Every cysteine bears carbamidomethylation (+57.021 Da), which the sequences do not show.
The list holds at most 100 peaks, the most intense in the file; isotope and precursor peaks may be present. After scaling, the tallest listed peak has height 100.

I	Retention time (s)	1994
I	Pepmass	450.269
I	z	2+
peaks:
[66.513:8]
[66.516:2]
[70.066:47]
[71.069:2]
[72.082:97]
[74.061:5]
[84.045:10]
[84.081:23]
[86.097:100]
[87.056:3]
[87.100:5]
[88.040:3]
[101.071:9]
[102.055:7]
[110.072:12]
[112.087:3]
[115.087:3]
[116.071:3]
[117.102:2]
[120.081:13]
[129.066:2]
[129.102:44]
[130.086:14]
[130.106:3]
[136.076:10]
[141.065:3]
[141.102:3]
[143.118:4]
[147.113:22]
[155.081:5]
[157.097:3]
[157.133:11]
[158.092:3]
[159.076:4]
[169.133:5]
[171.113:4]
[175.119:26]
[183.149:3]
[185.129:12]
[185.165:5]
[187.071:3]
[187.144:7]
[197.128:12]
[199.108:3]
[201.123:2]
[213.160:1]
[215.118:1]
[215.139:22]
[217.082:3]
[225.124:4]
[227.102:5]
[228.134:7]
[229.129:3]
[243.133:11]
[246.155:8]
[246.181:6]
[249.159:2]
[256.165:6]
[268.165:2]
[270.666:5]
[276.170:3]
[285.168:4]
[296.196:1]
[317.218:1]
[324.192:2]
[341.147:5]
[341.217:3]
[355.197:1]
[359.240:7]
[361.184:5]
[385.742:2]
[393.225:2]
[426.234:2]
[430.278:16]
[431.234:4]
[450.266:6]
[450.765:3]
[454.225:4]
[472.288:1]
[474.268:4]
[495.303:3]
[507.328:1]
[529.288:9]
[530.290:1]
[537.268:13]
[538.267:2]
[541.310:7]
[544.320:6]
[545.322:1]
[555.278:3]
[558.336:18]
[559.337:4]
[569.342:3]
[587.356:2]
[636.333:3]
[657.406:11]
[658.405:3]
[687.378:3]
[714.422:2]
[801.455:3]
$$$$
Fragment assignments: 72.082 -> imm(V); 84.045 -> imm(E-H2O); 86.097 -> imm(L/I); 87.100 -> imm(L/I) M+1; 101.071 -> imm(Q); 102.055 -> a1+; 112.087 -> imm(R-NH3); 158.092 -> y1-NH3+; 175.119 -> y1+; 185.165 -> internal-LV-CO; 213.160 -> internal-LV; 215.139 -> a2+; 225.124 -> b2-H2O+; 228.134 -> internal-VQ; 229.129 -> y2-NH3+; 243.133 -> b2+; 246.155 -> y2+; 324.192 -> b3-H2O+; 341.217 -> internal-LVQ; 359.240 -> y3+; 430.278 -> y4+; 450.266 -> precursor++; 450.765 -> precursor++ M+1; 541.310 -> y5-NH3+; 558.336 -> y5+; 559.337 -> y5+ M+1; 657.406 -> y6+; 658.405 -> y6+ M+1
Potential peptides: {"ELVQAIAR": "99%"}
Molecular formula: C39H70N12O12
Monoisotopic mass: 898.5236 Da
Matched intensity: 48%
Bond coverage: 6 of 7
Protein match: Response regulator (MXAN_0460, Q1DF43)
Taxon: Myxococcus xanthus
Measured neutral mass: 898.523 Da
Residues the ladder does not order: E1-L2
Looks chimeric with: LAAVLGGAAR [z=2] - 185.129 -> b2+; 256.165 -> b3+; 431.234 -> y5+; 544.320 -> y6+; 714.422 -> y8+

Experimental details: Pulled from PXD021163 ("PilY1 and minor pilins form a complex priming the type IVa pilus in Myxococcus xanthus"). Sample from Myxococcus xanthus DK 1622. Experimental condition: strain: DK1622 derivative. The peptides come from proteins digested with trypsin. Which instrument? Q Exactive.